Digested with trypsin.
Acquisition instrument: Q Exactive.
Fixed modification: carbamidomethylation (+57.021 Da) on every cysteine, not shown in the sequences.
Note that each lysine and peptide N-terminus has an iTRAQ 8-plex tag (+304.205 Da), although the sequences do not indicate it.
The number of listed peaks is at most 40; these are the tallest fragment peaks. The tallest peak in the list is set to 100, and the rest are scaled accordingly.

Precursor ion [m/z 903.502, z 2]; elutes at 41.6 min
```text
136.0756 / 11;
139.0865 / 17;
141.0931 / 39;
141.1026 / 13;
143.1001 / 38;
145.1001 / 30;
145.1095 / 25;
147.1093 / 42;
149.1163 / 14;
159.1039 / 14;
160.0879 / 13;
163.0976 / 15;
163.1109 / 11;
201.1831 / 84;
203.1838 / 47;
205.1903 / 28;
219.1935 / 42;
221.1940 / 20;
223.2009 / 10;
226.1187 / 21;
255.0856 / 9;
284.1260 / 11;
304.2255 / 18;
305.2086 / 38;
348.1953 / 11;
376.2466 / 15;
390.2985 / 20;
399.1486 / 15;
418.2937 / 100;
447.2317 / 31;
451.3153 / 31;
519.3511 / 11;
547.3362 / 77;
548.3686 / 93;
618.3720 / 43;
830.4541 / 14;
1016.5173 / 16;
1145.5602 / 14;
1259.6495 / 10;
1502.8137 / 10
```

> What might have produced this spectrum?
LEAPDADELPK
Estimated probability: 0.99

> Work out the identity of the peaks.
305.2086: tag ion
390.2985: a1
399.1486: int PDAD
418.2937: b1
451.3153: y1
547.3362: b2
548.3686: y2
618.3720: b3
830.4541: b5
1016.5173: b7
1145.5602: b8

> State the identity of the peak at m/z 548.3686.
The ion observed at m/z 548.3686 is y2. It represents the last 2 residues (PK), charge 1+.

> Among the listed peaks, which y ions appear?
y1 and y2.

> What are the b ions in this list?
b1, b2, b3, b5, b7 and b8.